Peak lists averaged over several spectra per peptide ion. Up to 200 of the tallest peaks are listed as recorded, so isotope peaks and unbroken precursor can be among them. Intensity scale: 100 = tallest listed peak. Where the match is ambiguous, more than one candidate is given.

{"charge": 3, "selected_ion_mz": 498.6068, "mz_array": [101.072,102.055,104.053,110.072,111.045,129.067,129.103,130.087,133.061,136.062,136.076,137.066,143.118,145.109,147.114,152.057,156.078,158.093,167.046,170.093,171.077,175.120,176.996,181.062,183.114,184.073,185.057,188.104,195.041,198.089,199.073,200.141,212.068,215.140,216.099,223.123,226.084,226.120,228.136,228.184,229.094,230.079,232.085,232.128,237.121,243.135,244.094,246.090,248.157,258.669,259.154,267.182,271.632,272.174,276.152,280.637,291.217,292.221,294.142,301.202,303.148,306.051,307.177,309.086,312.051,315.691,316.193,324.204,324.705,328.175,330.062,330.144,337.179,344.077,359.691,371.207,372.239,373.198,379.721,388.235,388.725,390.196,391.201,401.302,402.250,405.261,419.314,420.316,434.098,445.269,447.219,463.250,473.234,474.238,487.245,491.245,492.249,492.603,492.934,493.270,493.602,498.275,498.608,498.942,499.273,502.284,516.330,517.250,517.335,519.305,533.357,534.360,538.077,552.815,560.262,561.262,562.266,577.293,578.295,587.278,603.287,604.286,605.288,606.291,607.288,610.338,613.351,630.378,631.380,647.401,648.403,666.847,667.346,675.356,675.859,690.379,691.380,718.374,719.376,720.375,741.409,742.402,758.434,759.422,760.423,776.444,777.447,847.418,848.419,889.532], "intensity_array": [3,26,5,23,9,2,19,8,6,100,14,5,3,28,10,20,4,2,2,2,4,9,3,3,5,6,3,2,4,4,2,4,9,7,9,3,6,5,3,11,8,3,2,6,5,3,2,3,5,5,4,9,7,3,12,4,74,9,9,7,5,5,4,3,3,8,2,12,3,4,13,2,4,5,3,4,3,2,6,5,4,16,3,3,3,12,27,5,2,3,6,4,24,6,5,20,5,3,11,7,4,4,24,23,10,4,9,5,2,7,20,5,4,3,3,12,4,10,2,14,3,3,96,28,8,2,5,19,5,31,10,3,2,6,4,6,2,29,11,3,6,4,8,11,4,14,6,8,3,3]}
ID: [iTRAQ4plex]-MNTGGILMGSPK[iTRAQ4plex] (0.98)
Modifications: an iTRAQ 4-plex tag on the N-terminus and an iTRAQ 4-plex tag on K12
Explained intensity: 43%
Residues whose order the peaks leave open: L7-P11
Assignments: 291.217 (y1), 776.444 (y6), 388.725 (y6++), 889.532 (y7), 445.269 (y7++), 502.284 (y9++), 552.815 (y10++), 276.152 (b1), 390.196 (b2), 491.245 (b3), 605.288 (b5), 718.374 (b6), 758.434 (y6-H2O), 759.422 (y6-NH3), 379.721 (y6-H2O++), 473.234 (b3-H2O), 587.278 (b5-H2O), 248.157 (a1), 463.250 (a3), 577.293 (a5), 690.379 (a6), 492.603 (precursor-H2O+++), 492.934 (precursor-NH3+++), 498.608 (precursor+++), 198.089 (int(TGG-H2O)), 216.099 (int(TGG)), 228.136 (int(GGI)), 330.144 (int(NTGG)), 104.053 (M immonium), 145.109 (tag ion), 292.221 (y1 isotope), 391.201 (b2 isotope), 474.238 (b3-H2O isotope), 492.249 (b3 isotope), 493.270 (precursor-NH3+++ isotope), 493.602 (precursor-NH3+++ 2nd isotope), 498.942 (precursor+++ isotope), 499.273 (precursor+++ 2nd isotope), 578.295 (a5 isotope), 606.291 (b5 isotope), 607.288 (b5 2nd isotope), 691.380 (a6 isotope), 719.376 (b6 isotope), 720.375 (b6 2nd isotope), 760.423 (y6-NH3 isotope), 777.447 (y6 isotope)

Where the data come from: The sample material stems from Plasmodium falciparum. Fragmentation: HCD.